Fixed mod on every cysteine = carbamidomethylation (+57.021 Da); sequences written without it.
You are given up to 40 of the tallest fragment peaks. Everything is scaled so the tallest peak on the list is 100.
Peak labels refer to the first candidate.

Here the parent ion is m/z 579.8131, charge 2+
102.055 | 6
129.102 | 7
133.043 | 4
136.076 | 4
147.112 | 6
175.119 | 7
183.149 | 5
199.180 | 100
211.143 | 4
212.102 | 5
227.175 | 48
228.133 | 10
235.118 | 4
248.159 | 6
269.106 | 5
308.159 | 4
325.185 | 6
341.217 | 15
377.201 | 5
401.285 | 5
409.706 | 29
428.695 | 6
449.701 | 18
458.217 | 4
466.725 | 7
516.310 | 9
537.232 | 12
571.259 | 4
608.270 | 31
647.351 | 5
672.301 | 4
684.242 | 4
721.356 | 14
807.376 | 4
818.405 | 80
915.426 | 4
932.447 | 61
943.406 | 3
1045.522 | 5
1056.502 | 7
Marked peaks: 199.18: a2, 818.41: y7, 932.45: y8, 227.18: b2, 608.27: y5, 409.71: y7++, 341.22: b3, 721.36: y6, 537.23: y4, 228.13: internal IN, 466.73: y8++, 129.10: y1-H2O, 325.19: internal INP, 248.16: y2, 102.06: E immonium, 147.11: y1, 377.20: y3, 212.10: internal NP, 183.15: internal PI-CO, 1045.52: y9, 915.43: y8-NH3, 211.14: internal PI, 133.04: C(cam) immonium, 672.30: internal PIACET, 458.22: y8-NH3++
Putative IDs:
- LINPIACETK (prob. 0.99)
Molecular formula: C50H87N13O16S; Calculated monoisotopic mass: 1157.6114 Da; Bonds covered: 9 of 9; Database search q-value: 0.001; Observed mass: 1157.612 Da; Cleavage: one end was not made by the enzyme; Order not shown by the fragments: none

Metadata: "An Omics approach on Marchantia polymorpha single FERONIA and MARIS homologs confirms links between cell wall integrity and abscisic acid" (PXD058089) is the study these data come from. Taxonomy: Marchantia polymorpha. Recorded for this sample: run type: fraction series; material: thallus with rhizoids; pooled conditions: Tak-1, Tak-2, Mpfer-1, Mpmri-1; extract: strong cation exchange fractionation; fraction: SCX fraction 6. The digesting enzyme was trypsin. MS instrument: Q Exactive Plus | fragmentation: HCD.